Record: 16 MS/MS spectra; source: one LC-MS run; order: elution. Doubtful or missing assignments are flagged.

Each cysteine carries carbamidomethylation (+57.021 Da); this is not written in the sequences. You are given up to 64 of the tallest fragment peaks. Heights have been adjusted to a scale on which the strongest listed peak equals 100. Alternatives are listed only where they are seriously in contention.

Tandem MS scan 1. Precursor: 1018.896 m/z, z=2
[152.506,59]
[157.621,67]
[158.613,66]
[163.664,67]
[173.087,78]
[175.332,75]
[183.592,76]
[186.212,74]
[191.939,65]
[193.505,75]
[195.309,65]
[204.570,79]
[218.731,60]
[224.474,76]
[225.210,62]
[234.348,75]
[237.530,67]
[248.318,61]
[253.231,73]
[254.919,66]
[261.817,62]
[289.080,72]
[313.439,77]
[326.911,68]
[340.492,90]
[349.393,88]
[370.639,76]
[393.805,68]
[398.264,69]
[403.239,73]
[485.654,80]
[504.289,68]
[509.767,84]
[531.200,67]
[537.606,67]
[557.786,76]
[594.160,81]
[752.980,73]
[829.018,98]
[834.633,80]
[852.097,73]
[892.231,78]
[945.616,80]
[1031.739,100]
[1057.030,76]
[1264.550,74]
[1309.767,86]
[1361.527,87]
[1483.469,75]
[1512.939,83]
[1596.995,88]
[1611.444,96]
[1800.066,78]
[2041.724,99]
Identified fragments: none
Sequences that fit: unassigned

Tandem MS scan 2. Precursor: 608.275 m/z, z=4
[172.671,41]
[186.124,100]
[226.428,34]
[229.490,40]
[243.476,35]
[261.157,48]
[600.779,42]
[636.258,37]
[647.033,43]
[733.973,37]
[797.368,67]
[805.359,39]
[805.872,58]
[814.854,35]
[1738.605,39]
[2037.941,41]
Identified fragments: none
Sequences that fit: unknown

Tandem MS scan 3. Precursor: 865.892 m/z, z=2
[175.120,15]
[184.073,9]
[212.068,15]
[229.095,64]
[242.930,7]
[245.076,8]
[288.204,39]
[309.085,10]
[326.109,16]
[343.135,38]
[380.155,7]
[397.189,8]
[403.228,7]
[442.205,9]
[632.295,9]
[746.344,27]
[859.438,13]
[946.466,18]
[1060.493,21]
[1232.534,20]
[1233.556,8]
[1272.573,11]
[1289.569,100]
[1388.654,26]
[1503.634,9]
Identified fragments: none
Sequences that fit: no reliable match

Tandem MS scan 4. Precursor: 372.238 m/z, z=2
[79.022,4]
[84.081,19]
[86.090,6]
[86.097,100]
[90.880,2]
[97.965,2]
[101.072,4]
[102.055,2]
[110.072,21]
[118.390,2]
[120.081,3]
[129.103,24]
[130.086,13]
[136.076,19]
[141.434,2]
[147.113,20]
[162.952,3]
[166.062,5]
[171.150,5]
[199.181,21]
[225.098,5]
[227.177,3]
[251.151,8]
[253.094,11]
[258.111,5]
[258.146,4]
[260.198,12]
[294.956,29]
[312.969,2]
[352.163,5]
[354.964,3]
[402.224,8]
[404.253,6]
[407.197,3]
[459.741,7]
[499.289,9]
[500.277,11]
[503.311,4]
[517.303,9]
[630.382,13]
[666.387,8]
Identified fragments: y1 +K = 147.113; y5 = 517.303; y6 +L = 630.382; b2 +LL = 227.177; y1-18 = 129.103; y1-17 = 130.086; y2-18 = 258.146; y5-18 = 499.289; y5-17 = 500.277; a2 = 199.181; imm. K-17 = 84.081; imm. L/I = 86.097; imm. E = 102.055
Sequences that fit:
- LLALGEK, 30%
- ILEAGIK, 30%
- something unlisted, 40%
More than one peptide fits the precursor and some of the fragments.

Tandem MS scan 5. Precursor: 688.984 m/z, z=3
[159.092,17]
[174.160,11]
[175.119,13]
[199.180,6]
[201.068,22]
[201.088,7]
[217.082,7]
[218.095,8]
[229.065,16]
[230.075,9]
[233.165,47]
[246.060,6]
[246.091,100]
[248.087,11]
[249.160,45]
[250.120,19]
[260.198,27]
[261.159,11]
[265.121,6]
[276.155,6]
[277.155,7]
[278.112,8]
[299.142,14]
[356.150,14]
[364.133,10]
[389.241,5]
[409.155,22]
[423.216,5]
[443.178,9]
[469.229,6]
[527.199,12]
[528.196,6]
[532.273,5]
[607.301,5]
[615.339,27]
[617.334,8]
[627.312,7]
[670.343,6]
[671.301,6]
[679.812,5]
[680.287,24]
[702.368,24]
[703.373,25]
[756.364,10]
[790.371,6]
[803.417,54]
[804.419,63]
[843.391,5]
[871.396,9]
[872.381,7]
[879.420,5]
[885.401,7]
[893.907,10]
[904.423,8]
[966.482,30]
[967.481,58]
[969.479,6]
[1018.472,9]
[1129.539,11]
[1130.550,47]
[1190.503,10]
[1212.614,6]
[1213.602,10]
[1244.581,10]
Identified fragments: y2 +IK = 260.198; y5 +HDD = 627.312; y6 +Y = 790.371; y7 +N = 904.423; b2 +FI = 261.159; y11-18(2+) = 671.301; a2 = 233.165
Sequences that fit:
- FITDDNNNNLNYHDDIK, 75%
- something unlisted, 25%
Likely interfering peptide: MNYYTSPEEIK [z=2] - b2 = 246.091; y3 = 389.241; b3 = 409.155; y5 = 615.339; y6 = 702.368; y7 = 803.417; y8 = 966.482; y9 = 1129.539

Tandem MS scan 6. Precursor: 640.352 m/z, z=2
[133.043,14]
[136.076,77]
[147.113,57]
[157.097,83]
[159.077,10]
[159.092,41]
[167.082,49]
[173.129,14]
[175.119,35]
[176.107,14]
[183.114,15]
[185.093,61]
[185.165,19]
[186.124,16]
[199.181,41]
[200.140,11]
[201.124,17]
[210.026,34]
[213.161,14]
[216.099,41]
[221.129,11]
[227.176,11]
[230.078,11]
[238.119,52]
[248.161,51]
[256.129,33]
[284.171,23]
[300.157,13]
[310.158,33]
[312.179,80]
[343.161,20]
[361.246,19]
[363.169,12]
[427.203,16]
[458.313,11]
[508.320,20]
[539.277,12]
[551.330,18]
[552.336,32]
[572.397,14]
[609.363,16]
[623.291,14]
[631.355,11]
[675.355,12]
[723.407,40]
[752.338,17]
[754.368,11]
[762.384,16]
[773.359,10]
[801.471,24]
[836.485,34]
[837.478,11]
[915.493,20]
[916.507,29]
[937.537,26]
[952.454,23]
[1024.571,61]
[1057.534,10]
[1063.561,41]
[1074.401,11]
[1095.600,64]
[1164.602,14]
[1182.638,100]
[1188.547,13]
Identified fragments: none
Sequences that fit: none found

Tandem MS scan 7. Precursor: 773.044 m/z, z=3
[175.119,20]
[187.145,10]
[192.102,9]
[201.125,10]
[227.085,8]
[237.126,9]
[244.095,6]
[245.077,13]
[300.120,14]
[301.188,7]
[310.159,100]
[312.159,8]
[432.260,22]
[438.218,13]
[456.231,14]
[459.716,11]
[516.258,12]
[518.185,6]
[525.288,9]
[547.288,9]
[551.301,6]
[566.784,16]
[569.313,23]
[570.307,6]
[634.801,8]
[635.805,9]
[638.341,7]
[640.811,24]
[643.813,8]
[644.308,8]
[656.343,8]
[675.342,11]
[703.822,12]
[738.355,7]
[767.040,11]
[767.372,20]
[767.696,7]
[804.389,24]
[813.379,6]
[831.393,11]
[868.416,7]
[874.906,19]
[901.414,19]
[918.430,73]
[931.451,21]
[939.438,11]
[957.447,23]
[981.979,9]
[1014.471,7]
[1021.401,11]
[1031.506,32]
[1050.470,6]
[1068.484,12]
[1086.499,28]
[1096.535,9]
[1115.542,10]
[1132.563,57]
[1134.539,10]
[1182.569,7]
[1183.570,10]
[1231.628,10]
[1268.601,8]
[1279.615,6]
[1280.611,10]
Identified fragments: none
Sequences that fit: no reliable match

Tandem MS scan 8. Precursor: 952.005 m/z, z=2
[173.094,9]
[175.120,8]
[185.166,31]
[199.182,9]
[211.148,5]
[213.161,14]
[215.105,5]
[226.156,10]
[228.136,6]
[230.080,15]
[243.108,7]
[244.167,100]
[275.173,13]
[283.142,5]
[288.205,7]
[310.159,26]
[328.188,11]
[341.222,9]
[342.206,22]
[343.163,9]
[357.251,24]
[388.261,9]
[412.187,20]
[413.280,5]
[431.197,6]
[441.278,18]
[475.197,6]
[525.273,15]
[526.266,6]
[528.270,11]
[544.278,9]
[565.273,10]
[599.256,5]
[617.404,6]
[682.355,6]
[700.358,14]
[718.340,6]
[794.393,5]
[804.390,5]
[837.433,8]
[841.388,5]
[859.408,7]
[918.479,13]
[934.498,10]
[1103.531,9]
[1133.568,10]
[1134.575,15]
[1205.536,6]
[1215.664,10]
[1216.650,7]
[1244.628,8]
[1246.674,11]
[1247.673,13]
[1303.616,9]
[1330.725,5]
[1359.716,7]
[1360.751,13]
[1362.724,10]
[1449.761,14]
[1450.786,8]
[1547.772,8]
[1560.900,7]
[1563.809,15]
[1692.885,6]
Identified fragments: none
Sequences that fit: no reliable match

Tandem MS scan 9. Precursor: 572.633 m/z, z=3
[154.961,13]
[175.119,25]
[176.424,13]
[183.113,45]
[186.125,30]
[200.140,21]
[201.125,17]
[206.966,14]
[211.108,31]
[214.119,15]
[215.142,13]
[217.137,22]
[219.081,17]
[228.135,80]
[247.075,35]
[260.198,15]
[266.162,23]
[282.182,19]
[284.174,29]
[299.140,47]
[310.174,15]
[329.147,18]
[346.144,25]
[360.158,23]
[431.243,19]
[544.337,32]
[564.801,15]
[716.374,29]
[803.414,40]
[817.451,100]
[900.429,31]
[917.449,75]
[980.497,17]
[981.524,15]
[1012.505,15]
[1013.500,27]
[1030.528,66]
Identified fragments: y2 +HK = 284.174; y3 +F = 431.243; y6 +GDL = 716.374; y7 +S = 803.414; y8 +N = 917.449; y9 +L = 1030.528; b2 +LN = 228.135; y2-18 = 266.162; y8-17 = 900.429; y9-18 = 1012.505; y9-17 = 1013.500; b2-17 = 211.108; b3-17 = 310.174; a2 = 200.140; internal NV-28 = 186.125; internal NV = 214.119; internal DM-28 = 219.081; internal DM = 247.075; internal NVD = 329.147; internal VDM = 346.144; internal DMI = 360.158
Sequences that fit:
- LNVDMILNSGDLFHK, 99%
Explained intensity: 61%

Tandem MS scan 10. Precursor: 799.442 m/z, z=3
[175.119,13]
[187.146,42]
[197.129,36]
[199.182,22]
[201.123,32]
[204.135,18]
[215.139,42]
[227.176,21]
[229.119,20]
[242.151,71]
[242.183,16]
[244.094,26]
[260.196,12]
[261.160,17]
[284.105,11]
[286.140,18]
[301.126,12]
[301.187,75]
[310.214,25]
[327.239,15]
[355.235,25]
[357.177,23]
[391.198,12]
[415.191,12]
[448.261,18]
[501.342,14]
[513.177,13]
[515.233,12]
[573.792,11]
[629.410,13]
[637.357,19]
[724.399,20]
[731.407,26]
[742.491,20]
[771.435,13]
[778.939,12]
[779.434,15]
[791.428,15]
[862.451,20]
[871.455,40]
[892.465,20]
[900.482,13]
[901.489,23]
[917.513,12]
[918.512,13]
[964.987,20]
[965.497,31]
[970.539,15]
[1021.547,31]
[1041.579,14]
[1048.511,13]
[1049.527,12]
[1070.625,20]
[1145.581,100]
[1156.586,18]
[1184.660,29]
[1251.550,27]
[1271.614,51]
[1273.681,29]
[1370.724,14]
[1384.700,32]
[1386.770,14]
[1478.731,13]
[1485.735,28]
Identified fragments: none
Sequences that fit: unknown

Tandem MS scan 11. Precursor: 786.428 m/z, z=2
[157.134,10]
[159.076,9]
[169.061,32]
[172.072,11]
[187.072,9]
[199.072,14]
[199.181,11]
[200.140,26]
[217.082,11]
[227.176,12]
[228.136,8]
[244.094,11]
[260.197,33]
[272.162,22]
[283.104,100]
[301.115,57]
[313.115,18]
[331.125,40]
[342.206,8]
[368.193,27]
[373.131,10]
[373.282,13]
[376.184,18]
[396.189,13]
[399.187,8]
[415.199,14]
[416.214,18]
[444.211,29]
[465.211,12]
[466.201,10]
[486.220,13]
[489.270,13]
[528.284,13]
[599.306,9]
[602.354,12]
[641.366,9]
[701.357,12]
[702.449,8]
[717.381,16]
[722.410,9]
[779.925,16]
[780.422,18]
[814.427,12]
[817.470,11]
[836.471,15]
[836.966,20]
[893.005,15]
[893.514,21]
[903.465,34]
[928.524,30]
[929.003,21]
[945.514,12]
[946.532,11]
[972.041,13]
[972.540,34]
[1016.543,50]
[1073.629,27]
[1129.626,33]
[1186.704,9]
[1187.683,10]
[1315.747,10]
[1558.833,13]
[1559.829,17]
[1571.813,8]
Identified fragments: none
Sequences that fit: no peptide assigned
Seems to contain ions of: EGNLSAIIDQEIKQDTLDILK [z=3] - b2 = 187.072; y2 = 260.197; b3 = 301.115; y3 = 373.282; y7 = 817.470; y10 = 1186.704; y11 = 1315.747; y13 = 1558.833

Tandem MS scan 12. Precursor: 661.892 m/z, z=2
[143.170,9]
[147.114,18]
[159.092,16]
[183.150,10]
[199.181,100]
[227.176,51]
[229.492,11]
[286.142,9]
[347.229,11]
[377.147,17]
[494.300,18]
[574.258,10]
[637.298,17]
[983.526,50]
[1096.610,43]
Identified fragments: y1 +K = 147.114; y3 +LS = 347.229; y4 +F = 494.300; y8 = 983.526; y9 +I = 1096.610; b2 +IL = 227.176; a2 = 199.181; internal NDF = 377.147
Sequences that fit:
- ILINDFLFLSK, 95%
Explained intensity: 79%

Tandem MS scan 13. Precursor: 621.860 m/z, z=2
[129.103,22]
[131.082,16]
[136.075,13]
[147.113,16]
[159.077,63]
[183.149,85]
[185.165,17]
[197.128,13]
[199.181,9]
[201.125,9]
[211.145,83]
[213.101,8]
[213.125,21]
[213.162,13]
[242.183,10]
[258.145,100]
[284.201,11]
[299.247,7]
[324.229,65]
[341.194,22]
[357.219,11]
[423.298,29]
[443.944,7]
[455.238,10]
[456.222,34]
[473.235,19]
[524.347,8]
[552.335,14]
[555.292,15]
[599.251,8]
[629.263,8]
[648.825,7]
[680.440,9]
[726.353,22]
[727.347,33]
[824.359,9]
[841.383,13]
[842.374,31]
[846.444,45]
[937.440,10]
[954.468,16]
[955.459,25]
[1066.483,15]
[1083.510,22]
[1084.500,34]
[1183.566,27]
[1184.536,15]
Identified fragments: none
Sequences that fit: no peptide assigned

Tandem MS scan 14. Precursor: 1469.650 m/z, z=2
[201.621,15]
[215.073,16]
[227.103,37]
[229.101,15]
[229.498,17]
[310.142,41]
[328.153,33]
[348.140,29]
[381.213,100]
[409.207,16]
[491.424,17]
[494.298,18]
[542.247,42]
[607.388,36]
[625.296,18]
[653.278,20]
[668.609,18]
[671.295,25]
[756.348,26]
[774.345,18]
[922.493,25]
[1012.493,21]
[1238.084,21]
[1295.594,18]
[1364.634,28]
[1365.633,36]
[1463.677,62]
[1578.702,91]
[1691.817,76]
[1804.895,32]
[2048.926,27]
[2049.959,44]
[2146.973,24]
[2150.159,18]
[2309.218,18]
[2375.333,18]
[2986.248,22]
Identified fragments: none
Sequences that fit: unidentified

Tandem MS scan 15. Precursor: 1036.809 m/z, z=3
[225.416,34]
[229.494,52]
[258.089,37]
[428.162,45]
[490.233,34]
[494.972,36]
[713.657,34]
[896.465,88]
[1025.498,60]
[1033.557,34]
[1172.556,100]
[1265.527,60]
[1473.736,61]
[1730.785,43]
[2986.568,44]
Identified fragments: y7 = 896.465; y8 +E = 1025.498; y9 +F = 1172.556; y12 +STL = 1473.736; y14 +PC = 1730.785; b10 = 1265.527; internal PC = 258.089
Sequences that fit:
- LLQEDCYNNDIPCSTLFEYVNELMK, 90%
Explained intensity: 59%

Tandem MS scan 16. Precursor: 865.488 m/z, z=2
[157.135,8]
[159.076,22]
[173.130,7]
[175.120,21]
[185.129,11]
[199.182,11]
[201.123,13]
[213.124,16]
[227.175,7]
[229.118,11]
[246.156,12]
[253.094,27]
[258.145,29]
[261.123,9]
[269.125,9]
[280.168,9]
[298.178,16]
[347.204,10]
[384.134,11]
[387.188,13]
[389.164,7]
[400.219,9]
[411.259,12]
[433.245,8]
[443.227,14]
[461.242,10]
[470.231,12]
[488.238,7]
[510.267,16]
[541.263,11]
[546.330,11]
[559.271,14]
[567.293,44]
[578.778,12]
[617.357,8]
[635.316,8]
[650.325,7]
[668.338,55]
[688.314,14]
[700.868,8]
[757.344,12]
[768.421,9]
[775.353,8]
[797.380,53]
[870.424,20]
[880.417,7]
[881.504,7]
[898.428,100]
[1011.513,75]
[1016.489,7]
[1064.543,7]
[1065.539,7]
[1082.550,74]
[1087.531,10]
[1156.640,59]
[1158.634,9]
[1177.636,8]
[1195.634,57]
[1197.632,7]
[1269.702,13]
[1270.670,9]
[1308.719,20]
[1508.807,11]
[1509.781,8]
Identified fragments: y5 = 617.357; y10 = 1156.640; b2 +YP = 261.123; b4 +SI = 461.242; y2-18 = 258.145; b4-18 = 443.227; a4 = 433.245
Sequences that fit:
- YPSIIPSELIDLIEK, 55%
- something unlisted, 45%
Likely interfering peptide: SAVETAESIQASLIIALTETGYTAR [z=3] - b2 = 159.076; y1 = 175.120; y2 = 246.156; y3 = 347.204; b4 = 387.188; b5 = 488.238; y4 = 510.267; b6 = 559.271; y5 = 567.293; y6 = 668.338; b7 = 688.314; y7 = 797.380; y8 = 898.428; y9 = 1011.513; b10 = 1016.489; y10 = 1082.550; b11 = 1087.531; y11 = 1195.634; y12 = 1308.719

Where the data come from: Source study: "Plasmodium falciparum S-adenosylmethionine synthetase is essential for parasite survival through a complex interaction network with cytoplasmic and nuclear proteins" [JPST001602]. Sample conditions: organism: Plasmodium falciparum; strain: NF54; extract: streptavidin pull-down of biotinylated proteins; method: nanoLC-MS/MS Orbitrap Exploris 480 DDA positive mode. Proteolytic enzyme: trypsin. MS/MS fragmentation: HCD.